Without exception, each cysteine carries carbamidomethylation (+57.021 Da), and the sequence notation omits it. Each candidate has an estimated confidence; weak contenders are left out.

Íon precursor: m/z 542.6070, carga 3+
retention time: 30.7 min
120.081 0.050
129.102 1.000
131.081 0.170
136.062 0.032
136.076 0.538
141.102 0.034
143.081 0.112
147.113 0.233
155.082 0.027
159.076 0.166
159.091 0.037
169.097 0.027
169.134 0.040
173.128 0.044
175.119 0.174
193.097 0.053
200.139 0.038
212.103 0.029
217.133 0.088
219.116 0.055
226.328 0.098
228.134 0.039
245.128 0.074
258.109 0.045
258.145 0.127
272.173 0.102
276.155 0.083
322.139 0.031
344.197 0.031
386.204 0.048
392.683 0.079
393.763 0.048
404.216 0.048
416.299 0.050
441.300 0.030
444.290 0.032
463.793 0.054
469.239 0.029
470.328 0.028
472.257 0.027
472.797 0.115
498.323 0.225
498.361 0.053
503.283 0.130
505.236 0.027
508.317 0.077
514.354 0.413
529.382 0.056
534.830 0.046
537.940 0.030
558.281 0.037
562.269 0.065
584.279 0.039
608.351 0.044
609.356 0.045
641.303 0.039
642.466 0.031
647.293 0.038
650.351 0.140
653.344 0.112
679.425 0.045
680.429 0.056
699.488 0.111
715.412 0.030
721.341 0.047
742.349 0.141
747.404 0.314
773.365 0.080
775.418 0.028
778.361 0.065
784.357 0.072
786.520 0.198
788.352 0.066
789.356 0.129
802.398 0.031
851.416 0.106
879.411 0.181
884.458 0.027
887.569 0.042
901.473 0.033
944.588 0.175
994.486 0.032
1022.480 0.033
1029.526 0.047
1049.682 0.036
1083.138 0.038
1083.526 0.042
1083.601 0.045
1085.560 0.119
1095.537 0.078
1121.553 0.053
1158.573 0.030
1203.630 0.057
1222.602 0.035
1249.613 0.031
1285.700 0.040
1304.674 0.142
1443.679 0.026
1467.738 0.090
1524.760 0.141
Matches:
1. TGYTYRHPFVQEK (0.99)
PTMs: none | Mass error: -0.4 ppm | Intensity explained: 47% | From protein: Beta-adducin (Add2, Q05764) | Measured neutral mass: 1624.799 Da
Peaks accounted for: 120.081 [Imm-F], 129.102 [y1-H2O], 131.081 [a2], 136.076 [Imm-Y], 147.113 [y1], 159.076 [b2], 258.145 [y2-H2O], 276.155 [y2], 322.139 [b3], 344.197 [internal-PFV], 386.204 [y3-H2O], 404.216 [y3], 472.257 [internal-PFVQ], 503.283 [y4], 558.281 [internal-TYRH], 562.269 [b9^2], 584.279 [internal-YTYR], 650.351 [y5], 742.349 [b6], 747.404 [y6], 851.416 [a7], 879.411 [b7], 884.458 [y7], 1203.630 [y9], 1222.602 [b10], 1304.674 [y10], 1467.738 [y11], 1524.760 [y12]

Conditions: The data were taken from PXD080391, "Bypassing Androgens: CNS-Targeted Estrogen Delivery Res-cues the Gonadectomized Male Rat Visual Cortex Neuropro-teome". Source organism: Rattus norvegicus. Visual cortex homogenized in 8 M urea, reduced, alkylated, trypsin digested, C18 cleanup; nanoLC on PepMap Neo C18 with Orbitrap Exploris 480, positive mode, DDA (90 min gradient) and DIA (60 min, variable 8 m/z windows). The sample: strain: Brown Norway; material: visual cortex; treatment: orchiectomy. The digesting enzyme was trypsin. Spectrometer: Orbitrap Exploris 480.